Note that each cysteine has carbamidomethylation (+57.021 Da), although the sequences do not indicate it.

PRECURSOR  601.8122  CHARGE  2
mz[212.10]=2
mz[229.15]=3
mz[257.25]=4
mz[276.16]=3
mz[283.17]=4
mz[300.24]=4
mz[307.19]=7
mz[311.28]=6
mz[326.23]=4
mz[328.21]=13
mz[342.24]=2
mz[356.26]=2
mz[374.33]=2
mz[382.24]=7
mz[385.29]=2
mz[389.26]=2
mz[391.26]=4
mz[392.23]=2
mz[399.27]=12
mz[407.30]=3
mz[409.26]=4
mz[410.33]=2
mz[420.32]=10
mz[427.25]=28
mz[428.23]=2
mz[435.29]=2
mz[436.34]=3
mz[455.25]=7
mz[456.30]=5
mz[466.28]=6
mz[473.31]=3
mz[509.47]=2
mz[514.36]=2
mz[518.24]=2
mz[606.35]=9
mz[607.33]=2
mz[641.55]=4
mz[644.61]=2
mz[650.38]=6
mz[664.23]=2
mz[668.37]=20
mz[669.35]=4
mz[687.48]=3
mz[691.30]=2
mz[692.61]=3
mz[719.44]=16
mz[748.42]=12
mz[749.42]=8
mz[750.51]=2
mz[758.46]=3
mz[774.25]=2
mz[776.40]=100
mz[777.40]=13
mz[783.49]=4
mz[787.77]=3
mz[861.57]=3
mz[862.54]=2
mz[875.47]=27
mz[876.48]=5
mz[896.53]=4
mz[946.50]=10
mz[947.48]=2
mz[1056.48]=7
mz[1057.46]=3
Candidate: GGAAAVGLADLCK (prob. 0.99)
Modifications: only the fixed ones
Calculated mass: 1201.6125 Da
Precursor error: -2.2 ppm
Share of listed intensity explained: 73%
Neutral mass: 1201.610 Da
Residues whose order the peaks leave open: G1-A4
Interpreted peaks: 307.19 = y2 | 420.32 = y3 | 606.35 = y5 | 719.44 = y6 | 776.40 = y7 | 875.47 = y8 | 946.50 = y9 | 257.25 = b4 | 328.21 = b5 | 427.25 = b6 | 668.37 = b9 | 783.49 = b10 | 896.53 = b11 | 1056.48 = b12 | 518.24 = y4-NH3 | 758.46 = y7-H2O | 409.26 = b6-H2O | 466.28 = b7-H2O | 650.38 = b9-H2O | 229.15 = a4 | 300.24 = a5 | 399.27 = a6 | 428.23 = b6 isotope | 607.33 = y5 isotope | 669.35 = b9 isotope | 777.40 = y7 isotope | 876.48 = y8 isotope | 947.48 = y9 isotope | 1057.46 = b12 isotope

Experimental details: Recorded for this sample: organism: Bdellovibrio bacteriovorus; material: cells; extract: sucrose gradient top fraction (soluble cytosolic proteins); method: LTQ Orbitrap Velos, CID, 120 min stepped gradient. Proteolysis was carried out with trypsin. Frag. method: CID. Fragment tolerance: 0.5 m/z.